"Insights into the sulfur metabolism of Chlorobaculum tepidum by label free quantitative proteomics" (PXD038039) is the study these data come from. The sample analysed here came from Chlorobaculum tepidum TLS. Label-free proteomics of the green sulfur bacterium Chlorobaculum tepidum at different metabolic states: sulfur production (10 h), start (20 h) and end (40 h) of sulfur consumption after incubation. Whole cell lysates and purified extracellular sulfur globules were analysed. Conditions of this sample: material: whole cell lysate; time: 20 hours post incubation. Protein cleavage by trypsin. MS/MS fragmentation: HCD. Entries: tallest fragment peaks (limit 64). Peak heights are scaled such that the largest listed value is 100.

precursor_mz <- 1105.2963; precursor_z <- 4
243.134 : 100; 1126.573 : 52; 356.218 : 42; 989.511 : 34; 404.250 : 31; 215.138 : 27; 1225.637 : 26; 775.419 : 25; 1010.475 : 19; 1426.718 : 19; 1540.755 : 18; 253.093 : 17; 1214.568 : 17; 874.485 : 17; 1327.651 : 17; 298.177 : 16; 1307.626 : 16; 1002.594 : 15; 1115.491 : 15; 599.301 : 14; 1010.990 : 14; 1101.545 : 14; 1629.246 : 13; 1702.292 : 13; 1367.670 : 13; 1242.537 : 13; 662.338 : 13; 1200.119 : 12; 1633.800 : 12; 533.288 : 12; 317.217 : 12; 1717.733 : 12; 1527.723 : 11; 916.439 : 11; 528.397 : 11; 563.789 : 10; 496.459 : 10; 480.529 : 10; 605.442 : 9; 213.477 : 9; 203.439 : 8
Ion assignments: 317.217 y3 +GIK, 404.250 y4 +S, 533.288 y5 +E, 662.338 y6 +E, 775.419 y7 +L, 874.485 y8 +V, 989.511 y9 +D, 1126.573 y10 +H, 563.789 y10 2+, 1225.637 y11 +V, 1101.545 y20 2+, 243.134 b2 +LE, 356.218 b3 +L, 1010.475 b17 2+, 1367.670 b36 3+, 1307.626 b23-NH3 2+, 215.138 a2, 253.093 internal-DH, 298.177 internal-PVT
Possible identities:
1) LELIGDNIFHHYVESDHPVTLNSMSTELVHDVLEESGIK isolated at M+1 0.80
2) LELIGDNIFHHYVESDHPVTLN[Deamidated]SMSTELVHDVLEESGIK 0.05
3) none of these 0.15
A deamidated peptide is hard to tell from a heavier isotope of the unmodified one.
Protein match: Transcriptional regulator (CT1571, Q8KC55)
Position in protein: 34-72
Taxon: Chlorobaculum tepidum
Precursor neutral mass: 4417.156 Da (M+1 peak)